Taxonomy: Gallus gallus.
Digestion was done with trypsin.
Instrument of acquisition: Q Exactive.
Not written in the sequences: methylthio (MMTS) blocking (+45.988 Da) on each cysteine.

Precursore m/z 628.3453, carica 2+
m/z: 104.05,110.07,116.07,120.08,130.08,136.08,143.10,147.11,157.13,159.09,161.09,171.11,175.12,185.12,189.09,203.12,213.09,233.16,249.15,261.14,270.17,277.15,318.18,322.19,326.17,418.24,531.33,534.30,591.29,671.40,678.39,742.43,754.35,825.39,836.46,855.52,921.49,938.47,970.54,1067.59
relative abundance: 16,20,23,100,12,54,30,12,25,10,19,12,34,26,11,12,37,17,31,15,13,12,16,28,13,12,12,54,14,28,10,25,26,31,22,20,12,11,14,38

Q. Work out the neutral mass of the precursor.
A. 1254.676 Da, obtained as 2 × (m/z − 1.00728).

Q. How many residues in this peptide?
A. Number of residues: 11.

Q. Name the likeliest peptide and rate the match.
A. STPDLAHFLVR
Certainty: confident

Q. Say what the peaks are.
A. immonium F 120.08, y9²⁺ 534.30, y9 1067.59, y1 175.12, y5 671.40, int LAH 322.19, y6 742.43, immonium H 110.07, y7 855.52, a2 161.09, y8 970.54, int PDL 326.17, b2 189.09